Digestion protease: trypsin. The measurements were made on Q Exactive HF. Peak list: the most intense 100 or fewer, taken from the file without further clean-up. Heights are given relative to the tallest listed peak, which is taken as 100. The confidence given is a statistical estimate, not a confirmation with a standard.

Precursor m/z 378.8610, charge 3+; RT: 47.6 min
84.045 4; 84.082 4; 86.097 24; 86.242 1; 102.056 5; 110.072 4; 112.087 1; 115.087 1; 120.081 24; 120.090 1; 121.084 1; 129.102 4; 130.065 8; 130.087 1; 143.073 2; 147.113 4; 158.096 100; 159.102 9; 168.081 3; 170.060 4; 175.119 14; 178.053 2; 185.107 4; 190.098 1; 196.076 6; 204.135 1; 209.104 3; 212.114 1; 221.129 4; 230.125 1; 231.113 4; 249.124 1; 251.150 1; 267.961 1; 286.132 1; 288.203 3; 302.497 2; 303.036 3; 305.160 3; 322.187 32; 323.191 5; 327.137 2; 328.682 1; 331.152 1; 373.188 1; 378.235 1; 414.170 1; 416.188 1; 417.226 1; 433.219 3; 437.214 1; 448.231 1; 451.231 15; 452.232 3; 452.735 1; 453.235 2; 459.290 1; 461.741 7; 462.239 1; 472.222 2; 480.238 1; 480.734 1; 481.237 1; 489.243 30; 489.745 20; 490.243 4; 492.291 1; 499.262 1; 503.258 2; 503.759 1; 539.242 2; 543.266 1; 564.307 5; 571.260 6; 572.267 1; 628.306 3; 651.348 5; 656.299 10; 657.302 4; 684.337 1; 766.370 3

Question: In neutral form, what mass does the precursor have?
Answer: 1133.561 Da, where the mass equals 3 times (m/z − 1.00728).

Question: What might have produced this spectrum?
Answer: (+26)-WRDSLEFR - 0.85

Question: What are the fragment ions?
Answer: [(84.045, "immonium E-H2O"), (86.097, "immonium L/I"), (102.056, "immonium E"), (112.087, "immonium R-NH3"), (120.081, "immonium F"), (121.084, "immonium F iso1"), (175.119, "y1"), (185.107, "b2++"), (286.132, "b4++"), (305.160, "y2-NH3"), (322.187, "y2"), (323.191, "y2 iso1"), (373.188, "parent-NH3+++"), (433.219, "y3-H2O"), (451.231, "y3"), (452.232, "y3 iso1"), (453.235, "y3 iso2"), (461.741, "y7++"), (462.239, "y7++ iso1"), (472.222, "b7-NH3++"), (480.734, "b7++"), (481.237, "b7++ iso1"), (543.266, "a4"), (564.307, "y4"), (571.260, "b4"), (572.267, "b4 iso1"), (651.348, "y5"), (684.337, "b5"), (766.370, "y6")]